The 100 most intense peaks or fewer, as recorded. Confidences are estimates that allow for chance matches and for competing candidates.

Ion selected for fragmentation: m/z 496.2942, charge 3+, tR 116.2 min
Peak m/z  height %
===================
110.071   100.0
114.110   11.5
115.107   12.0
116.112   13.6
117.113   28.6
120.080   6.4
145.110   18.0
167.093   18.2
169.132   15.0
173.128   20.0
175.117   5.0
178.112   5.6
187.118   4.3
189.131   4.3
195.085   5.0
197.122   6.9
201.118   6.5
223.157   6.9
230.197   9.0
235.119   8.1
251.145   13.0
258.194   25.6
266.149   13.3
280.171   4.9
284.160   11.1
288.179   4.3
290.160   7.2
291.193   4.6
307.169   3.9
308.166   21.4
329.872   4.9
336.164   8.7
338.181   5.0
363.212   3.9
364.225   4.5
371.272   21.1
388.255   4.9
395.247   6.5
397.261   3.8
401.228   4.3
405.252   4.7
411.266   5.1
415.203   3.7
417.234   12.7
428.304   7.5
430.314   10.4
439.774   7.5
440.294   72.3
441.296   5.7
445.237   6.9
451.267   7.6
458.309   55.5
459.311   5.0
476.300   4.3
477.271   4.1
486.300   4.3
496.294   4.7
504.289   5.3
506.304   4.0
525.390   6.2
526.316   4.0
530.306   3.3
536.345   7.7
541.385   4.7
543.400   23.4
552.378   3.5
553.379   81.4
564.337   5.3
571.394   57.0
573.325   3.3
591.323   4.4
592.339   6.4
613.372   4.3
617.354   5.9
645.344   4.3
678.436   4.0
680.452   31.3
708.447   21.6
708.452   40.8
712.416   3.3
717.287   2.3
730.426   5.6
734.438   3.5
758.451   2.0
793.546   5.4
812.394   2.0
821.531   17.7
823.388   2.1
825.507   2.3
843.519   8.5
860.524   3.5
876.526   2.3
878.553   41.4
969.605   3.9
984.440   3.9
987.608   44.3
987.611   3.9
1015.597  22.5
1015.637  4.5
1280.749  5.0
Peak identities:
258.194,b1
371.272,b2
458.309,b3
571.394,b4
708.452,b5
821.531,b6
411.266,b6++
878.553,b7
439.774,b7++
1015.637,b8
591.323,y6-H2O
440.294,b3-H2O
553.379,b4-H2O
1280.749,b11-H2O
230.197,a1
430.314,a3
543.400,a4
680.452,a5
235.119,int HP
266.149,int PVS-H2O
284.160,int PVS
338.181,int SLH
451.267,int LSLH
110.071,immonium H
145.110,tag ion
114.110,tag reporter
115.107,tag reporter
116.112,tag reporter
117.113,tag reporter
441.296,b3-H2O M+1
459.311,b3 M+1
Likeliest peptide: [+144.1021]-LLSLHLGHPVSLG (prob. 0.99)
Modifications: an iTRAQ 4-plex tag on the N-terminus | Calculated monoisotopic mass: 1485.8789 Da | Mass error: -12.2 ppm | Share of listed intensity explained: 61% | Bond coverage: 8 of 12 | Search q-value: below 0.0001 | Protein match: Iron donor protein CyaY (cyaY, A0A2W1JZQ9) | Position in protein: 92-104 | Taxon: Acidithiobacillus ferrooxidans

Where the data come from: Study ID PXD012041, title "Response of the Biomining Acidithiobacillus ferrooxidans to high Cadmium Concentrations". Sample organism: Acidithiobacillus ferrooxidans ATCC 53993. Cells washed, sonicated; proteins precipitated, reduced (TCEP), alkylated (MMTS), trypsin-digested, iTRAQ 4-plex labelled (114 control, 115 adapted 100 mM CdSO4, 116 75 mM CdSO4 shock), pooled; nanoLC C18 250 min gradient, TripleTOF 5600 IDA. Conditions of this sample: strain: ATCC 53993; material: cells; itraq mix: control (114), adapted to 100 mM CdSO4 (115), 60 min shock in 75 mM CdSO4 (116). The digesting enzyme was trypsin. The spectra were recorded on TripleTOF 5600.